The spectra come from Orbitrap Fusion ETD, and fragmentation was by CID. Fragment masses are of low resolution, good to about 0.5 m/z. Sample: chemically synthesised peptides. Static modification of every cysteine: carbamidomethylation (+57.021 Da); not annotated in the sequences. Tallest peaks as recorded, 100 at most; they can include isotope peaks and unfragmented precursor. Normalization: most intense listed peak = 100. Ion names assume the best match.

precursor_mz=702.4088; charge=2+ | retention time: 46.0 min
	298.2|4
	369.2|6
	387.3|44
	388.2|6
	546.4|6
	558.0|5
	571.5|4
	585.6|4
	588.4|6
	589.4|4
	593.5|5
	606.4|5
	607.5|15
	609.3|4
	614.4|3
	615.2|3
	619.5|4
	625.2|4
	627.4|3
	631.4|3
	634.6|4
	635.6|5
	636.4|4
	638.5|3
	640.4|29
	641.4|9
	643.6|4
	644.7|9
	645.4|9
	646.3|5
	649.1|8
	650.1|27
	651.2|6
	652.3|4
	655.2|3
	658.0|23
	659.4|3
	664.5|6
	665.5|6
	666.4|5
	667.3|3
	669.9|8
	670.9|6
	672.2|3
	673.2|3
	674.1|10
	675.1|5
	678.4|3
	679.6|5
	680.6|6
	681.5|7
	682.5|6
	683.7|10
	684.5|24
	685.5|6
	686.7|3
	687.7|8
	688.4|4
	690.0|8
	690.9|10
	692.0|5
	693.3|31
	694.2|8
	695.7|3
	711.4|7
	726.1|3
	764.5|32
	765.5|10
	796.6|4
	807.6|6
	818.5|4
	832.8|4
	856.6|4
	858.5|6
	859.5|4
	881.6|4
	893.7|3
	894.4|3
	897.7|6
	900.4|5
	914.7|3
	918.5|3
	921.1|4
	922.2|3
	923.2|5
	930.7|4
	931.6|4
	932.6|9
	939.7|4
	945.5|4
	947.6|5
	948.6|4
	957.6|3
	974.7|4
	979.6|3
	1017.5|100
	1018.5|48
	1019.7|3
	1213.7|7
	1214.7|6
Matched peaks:
y4-18: 369.2
y4: 387.3
y4 13C: 388.2
b5: 546.4
b12^2: 607.5
y7: 640.4
y7 13C: 641.4
b13-18^2: 649.1
b13^2: 658.0
y8: 711.4
b7: 764.5
b7 13C: 765.5
y9: 858.5
b9: 918.5
y10: 957.6
b10: 1017.5
b10 13C: 1018.5
b12: 1213.7
b12 13C: 1214.7
Possible sequences:
1. VHPLVFAPGVPVTA	almost certain, 99%
Molecular formula: C68H106N16O16
Monoisotopic mass: 1402.7973 Da
Explained intensity: 45%
Bonds covered: 8 of 13
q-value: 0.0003
Precursor neutral mass: 1402.803 Da
Termini: one end was not made by the enzyme
Residues the ladder does not order: V1-L4, P8-G9, P11-V12